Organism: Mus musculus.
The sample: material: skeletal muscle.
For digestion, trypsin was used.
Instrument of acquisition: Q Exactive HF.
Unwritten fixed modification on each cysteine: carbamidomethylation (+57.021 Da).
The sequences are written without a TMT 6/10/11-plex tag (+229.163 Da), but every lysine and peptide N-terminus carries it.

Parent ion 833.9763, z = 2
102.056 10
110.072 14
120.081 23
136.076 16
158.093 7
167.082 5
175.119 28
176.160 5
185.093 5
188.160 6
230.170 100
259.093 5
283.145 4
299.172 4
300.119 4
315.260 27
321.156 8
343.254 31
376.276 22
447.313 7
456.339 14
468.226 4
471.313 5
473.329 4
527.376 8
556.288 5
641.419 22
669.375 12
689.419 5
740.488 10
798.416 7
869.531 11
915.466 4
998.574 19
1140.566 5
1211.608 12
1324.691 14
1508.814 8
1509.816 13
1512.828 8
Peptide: IIANVEEIAFYR
ID confidence: confident
Other candidates: none
Chemical formula: C75[13C]4H124N17[15N]O21
Calculated monoisotopic mass: 1665.9293 Da
Share of listed intensity explained: 77%
Backbone bonds with an ion: 9 of 11
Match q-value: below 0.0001
From protein: ATP-binding cassette sub-family D member 2 (Abcd2, Q61285)
Position in protein: 299-310
Taxon: Mus musculus
Residues whose order the peaks leave open: A9-Y11
Ions assigned: 230.170 is whole tag, 343.254 is b1, 175.119 is y1, 315.260 is a1, 120.081 is imm F, 641.419 is b4, 998.574 is b7, 136.076 is imm Y, 1324.691 is y11, 456.339 is b2, 1211.608 is y10, 669.375 is y5, 869.531 is b6, 102.056 is imm E, 740.488 is b5, 527.376 is b3, 321.156 is y2-NH3, 798.416 is y6, 158.093 is y1-NH3, 259.093 is int. EE, 1140.566 is y9, 556.288 is y4, 299.172 is int. IAN, 468.226 is y3-NH3